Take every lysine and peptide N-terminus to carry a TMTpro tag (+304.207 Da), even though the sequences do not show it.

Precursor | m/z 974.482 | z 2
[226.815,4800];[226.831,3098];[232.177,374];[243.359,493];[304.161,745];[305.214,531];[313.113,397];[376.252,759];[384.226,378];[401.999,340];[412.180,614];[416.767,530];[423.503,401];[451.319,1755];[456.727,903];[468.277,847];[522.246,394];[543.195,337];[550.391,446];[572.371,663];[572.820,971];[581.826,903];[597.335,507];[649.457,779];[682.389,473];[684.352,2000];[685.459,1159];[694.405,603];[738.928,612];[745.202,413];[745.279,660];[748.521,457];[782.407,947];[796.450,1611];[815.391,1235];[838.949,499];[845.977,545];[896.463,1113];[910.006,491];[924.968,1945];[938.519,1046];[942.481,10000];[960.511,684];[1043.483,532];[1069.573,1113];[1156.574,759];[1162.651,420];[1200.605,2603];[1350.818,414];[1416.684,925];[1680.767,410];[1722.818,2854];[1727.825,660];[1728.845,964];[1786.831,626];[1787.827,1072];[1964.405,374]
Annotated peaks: [(304.161, "y2 +ER"), (468.277, "b1 +Y"), (684.352, "b3 +TD"), (815.391, "b4 +M"), (1043.483, "b6 +PM"), (1156.574, "b7 +L"), (1069.573, "y9-64"), (1200.605, "y10-64"), (1416.684, "y12-64"), (942.481, "precursor-64^2"), (305.214, "cleaved tag")]
Leading candidate: YTDMPMLVM[Oxidation]LEER
Chance of being right: 90%
PTMs: oxidation on M9 | Molecular formula: C78[13C]7H139N17[15N]2O26S3 | Explained intensity: 34% | Bond coverage: 6 of 12 | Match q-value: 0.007
Likely co-fragmented peptide: APVIFDNTVQVSVSPANEVVVK/3 at m/z 974.23, with y1 451.319, y2 550.391, b3 572.371, y3 649.457, b4 685.459, y4 748.521

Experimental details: The peptides come from proteins digested with trypsin. The instrument was Orbitrap Fusion Lumos.